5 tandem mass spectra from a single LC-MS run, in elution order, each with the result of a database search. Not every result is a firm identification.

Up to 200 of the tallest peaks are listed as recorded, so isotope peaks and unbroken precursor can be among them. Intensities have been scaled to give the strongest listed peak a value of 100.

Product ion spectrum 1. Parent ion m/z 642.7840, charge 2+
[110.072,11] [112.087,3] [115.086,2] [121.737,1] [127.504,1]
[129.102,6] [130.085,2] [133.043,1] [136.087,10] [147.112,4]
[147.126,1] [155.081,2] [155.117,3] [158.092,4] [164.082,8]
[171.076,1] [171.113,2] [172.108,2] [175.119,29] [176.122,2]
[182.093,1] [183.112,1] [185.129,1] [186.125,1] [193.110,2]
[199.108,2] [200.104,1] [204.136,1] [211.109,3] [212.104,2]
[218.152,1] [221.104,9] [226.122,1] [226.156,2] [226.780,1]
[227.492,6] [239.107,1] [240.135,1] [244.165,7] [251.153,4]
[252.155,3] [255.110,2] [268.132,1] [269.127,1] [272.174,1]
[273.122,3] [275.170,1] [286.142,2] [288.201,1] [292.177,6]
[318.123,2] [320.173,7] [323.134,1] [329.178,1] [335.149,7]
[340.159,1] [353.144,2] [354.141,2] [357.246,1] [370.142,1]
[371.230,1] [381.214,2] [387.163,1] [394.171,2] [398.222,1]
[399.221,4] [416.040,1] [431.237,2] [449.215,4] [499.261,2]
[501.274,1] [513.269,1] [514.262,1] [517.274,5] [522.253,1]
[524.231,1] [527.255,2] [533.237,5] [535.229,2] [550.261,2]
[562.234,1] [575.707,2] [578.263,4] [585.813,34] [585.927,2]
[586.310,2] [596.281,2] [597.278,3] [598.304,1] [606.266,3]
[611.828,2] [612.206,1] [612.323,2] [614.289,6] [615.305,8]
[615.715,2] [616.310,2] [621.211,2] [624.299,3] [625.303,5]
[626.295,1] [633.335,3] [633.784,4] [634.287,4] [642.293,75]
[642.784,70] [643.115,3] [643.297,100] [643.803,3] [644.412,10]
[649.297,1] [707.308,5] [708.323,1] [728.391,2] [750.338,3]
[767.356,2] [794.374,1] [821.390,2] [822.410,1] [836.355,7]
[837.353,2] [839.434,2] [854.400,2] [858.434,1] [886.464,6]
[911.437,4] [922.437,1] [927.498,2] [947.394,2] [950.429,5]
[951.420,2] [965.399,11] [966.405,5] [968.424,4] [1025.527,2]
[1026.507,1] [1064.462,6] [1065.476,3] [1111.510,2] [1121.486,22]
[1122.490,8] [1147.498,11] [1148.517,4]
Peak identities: y1 (175.119) | y2 (335.149) | y4 (535.229) | y5 (606.266) | y6 (707.308) | y7 (836.355) | y8 (965.399) | y9 (1064.462) | y10 (1121.486) | b1 (164.082) | b2 (221.104) | b3 (320.173) | b4 (449.215) | b5 (578.263) | b6++ (340.159) | b7 (750.338) | b8 (821.390) | b9 (950.429) | y1-NH3 (158.092) | y2-NH3 (318.123) | y8-H2O (947.394) | y9-NH3++ (524.231) | a1 (136.087) | a2 (193.110) | a3 (292.177) | a5 (550.261) | precursor-H2O++ (633.784) | precursor++ (642.784) | internal-GVE (286.142) | immonium H (110.072) | immonium R-NH3 (112.087) | immonium C(cam) (133.043) | y1 isotope (176.122) | precursor-H2O++ isotope (634.287) | y7 isotope (837.353) | y8 isotope (966.405) | y10 isotope (1122.490)
Ranked matches:
* [Delta:H(2)C(2)]-HGVEETAAEC[Carbamidomethyl]R (highly likely)
Calculated mass: 1283.5564 Da
Mass error: -2.3 ppm
Matched intensity: 38%

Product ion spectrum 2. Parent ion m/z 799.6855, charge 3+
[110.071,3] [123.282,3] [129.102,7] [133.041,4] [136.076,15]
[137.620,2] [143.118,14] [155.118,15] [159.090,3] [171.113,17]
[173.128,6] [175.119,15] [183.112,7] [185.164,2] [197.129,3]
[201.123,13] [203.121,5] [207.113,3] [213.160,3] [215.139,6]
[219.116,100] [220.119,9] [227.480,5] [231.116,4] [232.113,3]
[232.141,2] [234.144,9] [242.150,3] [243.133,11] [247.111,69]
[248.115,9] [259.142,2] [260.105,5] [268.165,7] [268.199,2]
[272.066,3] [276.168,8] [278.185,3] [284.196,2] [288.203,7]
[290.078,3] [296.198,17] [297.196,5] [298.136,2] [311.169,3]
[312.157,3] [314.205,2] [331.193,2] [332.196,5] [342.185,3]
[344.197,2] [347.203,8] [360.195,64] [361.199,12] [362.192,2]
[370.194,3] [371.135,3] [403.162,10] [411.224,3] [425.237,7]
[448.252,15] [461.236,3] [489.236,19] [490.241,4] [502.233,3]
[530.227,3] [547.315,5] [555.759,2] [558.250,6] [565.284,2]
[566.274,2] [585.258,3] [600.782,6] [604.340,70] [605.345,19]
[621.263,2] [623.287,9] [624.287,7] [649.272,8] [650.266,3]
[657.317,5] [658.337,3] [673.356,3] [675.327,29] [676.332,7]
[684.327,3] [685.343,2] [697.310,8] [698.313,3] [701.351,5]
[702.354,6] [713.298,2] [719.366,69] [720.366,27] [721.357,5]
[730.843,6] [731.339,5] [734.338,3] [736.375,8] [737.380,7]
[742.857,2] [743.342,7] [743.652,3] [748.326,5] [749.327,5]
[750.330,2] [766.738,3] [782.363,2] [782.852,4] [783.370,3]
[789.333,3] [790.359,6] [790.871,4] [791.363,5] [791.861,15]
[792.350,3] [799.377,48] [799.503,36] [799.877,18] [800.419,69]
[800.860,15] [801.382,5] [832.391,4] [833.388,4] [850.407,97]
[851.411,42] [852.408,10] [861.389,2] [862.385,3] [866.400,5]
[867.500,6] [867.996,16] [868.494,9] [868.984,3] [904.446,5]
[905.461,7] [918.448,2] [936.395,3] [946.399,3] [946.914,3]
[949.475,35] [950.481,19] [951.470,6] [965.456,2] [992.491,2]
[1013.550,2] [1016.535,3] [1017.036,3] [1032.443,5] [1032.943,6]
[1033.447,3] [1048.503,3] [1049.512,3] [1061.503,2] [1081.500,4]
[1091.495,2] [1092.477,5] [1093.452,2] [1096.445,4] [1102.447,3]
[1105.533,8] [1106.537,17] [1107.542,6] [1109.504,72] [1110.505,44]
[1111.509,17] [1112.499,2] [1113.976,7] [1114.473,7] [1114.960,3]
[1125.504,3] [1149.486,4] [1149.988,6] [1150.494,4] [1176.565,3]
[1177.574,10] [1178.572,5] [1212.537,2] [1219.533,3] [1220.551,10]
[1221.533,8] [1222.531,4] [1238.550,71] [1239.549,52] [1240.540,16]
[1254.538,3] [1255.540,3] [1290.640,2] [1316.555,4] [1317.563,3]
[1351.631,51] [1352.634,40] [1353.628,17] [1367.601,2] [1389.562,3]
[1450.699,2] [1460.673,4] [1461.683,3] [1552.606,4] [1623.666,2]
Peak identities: y2 (234.144) | y7 (675.327) | y8 (790.359) | y9 (918.448) | y19++ (1032.443) | y20++ (1113.976) | y21++ (1149.486) | b2 (171.113) | b12 (1316.555) | y1-H2O (129.102) | y7-H2O (657.317) | a2 (143.118) | immonium Y (136.076) | immonium W (159.090) | y7 isotope (676.332) | y8 isotope (791.363) | y19++ isotope (1032.943) | y19++ 2nd isotope (1033.447) | y20++ isotope (1114.473) | y21++ isotope (1149.988) | y21++ 2nd isotope (1150.494) | b12 isotope (1317.563)
Ranked matches:
* VAYGDDGVTWTEYKDPGASESK and a sodium ion in place of a proton (+21.982 Da), position not fixed by the fragments (about even)

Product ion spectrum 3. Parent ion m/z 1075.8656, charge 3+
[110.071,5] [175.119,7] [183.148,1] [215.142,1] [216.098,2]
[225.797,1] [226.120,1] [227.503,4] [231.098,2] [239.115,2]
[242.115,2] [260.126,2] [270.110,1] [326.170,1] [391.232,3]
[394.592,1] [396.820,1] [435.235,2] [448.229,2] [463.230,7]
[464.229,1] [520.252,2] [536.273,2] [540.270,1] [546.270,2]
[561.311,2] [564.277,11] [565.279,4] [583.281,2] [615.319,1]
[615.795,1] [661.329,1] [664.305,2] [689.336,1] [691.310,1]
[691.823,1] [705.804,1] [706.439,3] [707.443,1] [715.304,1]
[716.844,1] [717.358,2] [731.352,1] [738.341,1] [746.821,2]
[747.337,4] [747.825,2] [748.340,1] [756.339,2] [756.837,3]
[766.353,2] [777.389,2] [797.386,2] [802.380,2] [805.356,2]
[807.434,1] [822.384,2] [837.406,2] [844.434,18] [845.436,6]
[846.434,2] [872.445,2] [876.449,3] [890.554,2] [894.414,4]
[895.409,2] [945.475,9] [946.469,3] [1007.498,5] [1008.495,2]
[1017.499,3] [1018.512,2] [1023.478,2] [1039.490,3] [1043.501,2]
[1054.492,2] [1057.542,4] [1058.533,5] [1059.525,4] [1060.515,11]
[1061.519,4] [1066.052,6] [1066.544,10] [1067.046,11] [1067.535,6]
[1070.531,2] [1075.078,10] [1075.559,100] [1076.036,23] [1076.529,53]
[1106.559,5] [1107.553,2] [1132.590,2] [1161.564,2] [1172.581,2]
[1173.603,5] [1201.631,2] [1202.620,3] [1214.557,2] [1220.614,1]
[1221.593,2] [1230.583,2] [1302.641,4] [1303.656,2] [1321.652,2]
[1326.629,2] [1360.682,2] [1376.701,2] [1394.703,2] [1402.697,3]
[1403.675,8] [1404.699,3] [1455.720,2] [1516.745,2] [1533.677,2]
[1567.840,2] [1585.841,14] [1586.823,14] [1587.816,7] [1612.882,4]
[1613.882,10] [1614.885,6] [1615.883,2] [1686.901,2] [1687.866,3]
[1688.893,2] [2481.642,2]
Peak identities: y1 (175.119) | y3 (448.229) | y4 (561.311) | y7 (844.434) | y8 (945.475) | y9 (1060.515) | y10 (1173.603) | y11 (1302.641) | y12 (1403.675) | y13 (1516.745) | b7 (766.353) | b8 (894.414) | b9 (1007.498) | b10 (1106.559) | b11 (1220.614) | b12 (1321.652) | b12++ (661.329) | y9-NH3 (1043.501) | y22-H2O++ (1221.593) | b11-H2O (1202.620) | b13-H2O++ (716.844) | internal-TGT-H2O (242.115) | internal-TGT (260.126) | internal-PHTEAQ (664.305) | immonium H (110.071) | y7 isotope (845.436) | y7 2nd isotope (846.434) | b9 isotope (1008.495) | y9 isotope (1061.519) | b10 isotope (1107.553) | y11 isotope (1303.656)
Ranked matches:
* VMPHTEAQIVNTETGTLTELN[Deamidated]TPGELC[Carbamidomethyl]IR (almost certain)
Calculated mass: 3224.5693 Da
Mass error: +1.7 ppm
Matched intensity: 21%

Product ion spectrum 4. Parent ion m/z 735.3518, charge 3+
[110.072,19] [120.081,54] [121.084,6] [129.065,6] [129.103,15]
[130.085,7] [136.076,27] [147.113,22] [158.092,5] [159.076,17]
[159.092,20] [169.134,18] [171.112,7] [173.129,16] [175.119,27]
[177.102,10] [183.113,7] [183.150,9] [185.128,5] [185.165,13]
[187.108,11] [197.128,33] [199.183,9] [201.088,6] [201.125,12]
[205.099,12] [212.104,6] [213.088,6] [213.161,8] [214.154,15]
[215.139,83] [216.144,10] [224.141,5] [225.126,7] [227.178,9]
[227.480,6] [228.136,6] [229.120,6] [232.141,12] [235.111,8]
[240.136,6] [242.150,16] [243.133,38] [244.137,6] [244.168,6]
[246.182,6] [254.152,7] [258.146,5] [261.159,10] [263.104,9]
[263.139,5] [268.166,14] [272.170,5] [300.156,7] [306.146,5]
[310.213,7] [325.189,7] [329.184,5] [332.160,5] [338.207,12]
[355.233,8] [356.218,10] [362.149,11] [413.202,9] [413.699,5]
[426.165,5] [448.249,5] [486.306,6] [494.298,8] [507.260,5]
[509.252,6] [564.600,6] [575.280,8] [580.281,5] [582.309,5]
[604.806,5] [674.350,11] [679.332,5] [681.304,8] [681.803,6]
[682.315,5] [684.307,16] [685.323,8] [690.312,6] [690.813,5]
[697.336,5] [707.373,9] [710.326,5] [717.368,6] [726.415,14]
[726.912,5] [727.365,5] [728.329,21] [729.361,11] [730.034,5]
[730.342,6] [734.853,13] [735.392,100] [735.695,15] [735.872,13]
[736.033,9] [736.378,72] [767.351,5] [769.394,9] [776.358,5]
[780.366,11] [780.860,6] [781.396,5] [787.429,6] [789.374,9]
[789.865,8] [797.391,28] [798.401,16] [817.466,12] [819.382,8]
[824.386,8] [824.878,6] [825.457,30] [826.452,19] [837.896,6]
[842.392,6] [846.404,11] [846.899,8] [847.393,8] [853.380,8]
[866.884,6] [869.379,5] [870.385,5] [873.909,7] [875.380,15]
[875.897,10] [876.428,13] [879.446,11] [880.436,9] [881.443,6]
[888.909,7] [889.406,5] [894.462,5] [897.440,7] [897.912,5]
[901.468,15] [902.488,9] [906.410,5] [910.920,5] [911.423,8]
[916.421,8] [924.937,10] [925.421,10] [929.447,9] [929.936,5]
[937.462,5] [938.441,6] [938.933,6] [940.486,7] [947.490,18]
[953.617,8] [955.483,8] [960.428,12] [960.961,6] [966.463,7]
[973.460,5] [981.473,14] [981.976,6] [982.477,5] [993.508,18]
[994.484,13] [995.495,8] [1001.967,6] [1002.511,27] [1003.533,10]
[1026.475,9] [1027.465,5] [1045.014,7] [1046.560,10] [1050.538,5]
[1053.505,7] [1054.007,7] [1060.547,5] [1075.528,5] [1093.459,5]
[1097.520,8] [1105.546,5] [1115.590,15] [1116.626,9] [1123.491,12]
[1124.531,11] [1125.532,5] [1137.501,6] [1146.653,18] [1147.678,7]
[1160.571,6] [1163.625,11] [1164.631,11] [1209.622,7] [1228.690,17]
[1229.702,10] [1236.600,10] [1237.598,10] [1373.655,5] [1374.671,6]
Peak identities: y1 (147.113) | y2 (246.182) | y3++ (197.128) | y4 (494.298) | y7 (825.457) | y8 (940.486) | y9 (1093.459) | y14++ (789.374) | y16++ (875.380) | y17++ (924.937) | y18++ (981.473) | b2 (243.133) | b3 (356.218) | b7 (726.415) | y1-H2O (129.103) | y1-NH3 (130.085) | y14-H2O++ (780.366) | y16-NH3++ (866.884) | y17-NH3++ (916.421) | b2-H2O (225.126) | b3-H2O (338.207) | b9-NH3 (894.462) | a2 (215.139) | precursor-H2O+++ (729.361) | internal-QTV (329.184) | internal-PYA (332.160) | internal-PYATF (580.281) | immonium F (120.081) | immonium Y (136.076) | immonium F isotope (121.084) | a2 isotope (216.144) | b2 isotope (244.137) | y18++ isotope (981.976) | y18++ 2nd isotope (982.477)
Ranked matches:
* EILVGDVGQTVDDPYATFVK with a calcium ion in place of two protons (+37.947 Da) (unlocalised) (highly likely)

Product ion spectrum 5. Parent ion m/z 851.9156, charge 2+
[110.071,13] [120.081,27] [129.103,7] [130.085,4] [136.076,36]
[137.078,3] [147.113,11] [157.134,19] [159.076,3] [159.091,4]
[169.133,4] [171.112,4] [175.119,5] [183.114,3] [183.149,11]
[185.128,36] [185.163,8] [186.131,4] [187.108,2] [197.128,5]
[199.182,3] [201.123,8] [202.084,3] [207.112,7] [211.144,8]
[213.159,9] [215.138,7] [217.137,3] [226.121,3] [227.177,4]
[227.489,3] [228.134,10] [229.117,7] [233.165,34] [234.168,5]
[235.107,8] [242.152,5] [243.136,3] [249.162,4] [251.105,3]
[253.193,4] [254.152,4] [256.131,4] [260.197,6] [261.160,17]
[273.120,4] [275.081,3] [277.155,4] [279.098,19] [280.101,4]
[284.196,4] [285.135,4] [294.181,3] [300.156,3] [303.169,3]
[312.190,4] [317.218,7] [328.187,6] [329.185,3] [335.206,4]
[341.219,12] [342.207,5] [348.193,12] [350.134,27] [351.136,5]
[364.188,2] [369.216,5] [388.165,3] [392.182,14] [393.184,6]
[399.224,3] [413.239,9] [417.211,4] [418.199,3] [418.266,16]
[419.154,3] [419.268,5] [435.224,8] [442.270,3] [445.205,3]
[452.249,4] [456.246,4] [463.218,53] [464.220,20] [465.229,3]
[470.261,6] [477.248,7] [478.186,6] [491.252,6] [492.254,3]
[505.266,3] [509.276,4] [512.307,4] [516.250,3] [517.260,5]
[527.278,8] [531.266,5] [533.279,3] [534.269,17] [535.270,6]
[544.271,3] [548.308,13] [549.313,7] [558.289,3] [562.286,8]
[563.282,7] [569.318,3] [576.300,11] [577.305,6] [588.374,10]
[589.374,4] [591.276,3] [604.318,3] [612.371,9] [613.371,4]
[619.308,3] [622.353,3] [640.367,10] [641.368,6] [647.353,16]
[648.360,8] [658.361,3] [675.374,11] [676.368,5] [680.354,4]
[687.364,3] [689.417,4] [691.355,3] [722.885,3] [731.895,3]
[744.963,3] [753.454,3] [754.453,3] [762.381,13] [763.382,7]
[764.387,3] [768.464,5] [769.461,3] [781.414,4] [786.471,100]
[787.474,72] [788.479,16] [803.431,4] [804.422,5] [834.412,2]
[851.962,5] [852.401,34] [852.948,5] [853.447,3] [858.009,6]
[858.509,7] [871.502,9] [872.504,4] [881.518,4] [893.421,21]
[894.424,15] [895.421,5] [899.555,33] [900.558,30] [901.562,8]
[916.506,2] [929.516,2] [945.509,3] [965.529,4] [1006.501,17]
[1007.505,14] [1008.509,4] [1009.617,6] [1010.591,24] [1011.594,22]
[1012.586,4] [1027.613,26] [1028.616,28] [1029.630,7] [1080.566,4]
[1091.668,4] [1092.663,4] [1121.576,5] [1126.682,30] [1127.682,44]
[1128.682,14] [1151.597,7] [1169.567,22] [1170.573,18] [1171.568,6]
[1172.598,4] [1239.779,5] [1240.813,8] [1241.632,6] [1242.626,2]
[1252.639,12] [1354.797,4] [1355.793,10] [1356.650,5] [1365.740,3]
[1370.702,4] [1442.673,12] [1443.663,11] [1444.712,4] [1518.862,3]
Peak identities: y1 (147.113) | y2 (260.197) | y4 (477.248) | y5 (534.269) | y6 (647.353) | y7 (762.381) | y8 (893.421) | y9 (1006.501) | y13 (1442.673) | b2 (261.160) | b3 (348.193) | b4 (463.218) | b10 (1169.567) | y1-H2O (129.103) | y1-NH3 (130.085) | b4-H2O (445.205) | b5-H2O (516.250) | a2 (233.165) | a4 (435.224) | internal-LGG (228.134) | internal-GGC[Carbamidomethyl] (275.081) | internal-FSN[Deamidated] (350.134) | internal-LGGC[Carbamidomethyl] (388.165) | immonium F (120.081) | immonium Y (136.076) | immonium Y isotope (137.078) | a2 isotope (234.168) | internal-FSN[Deamidated] isotope (351.136) | b4 isotope (464.220) | y5 isotope (535.270) | y6 isotope (648.360) | y7 isotope (763.382) | y7 2nd isotope (764.387) | y8 isotope (894.424) | y8 2nd isotope (895.421) | y9 isotope (1007.505) | y9 2nd isotope (1008.509) | b10 isotope (1170.573) | b10 2nd isotope (1171.568)
Ranked matches:
* LFSN[Deamidated]AYLMDLGGC[Carbamidomethyl]IK (almost certain)
Calculated mass: 1701.8106 Da
Mass error: +3.5 ppm
Matched intensity: 28%

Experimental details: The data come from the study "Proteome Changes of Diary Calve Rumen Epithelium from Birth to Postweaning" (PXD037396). The sample under study is from Bos taurus. The sample: strain: Holstein; material: rumen epithelium. Enzyme used for proteolysis: trypsin. The mass spectrometer used was Q Exactive HF, with HCD as the fragmentation method.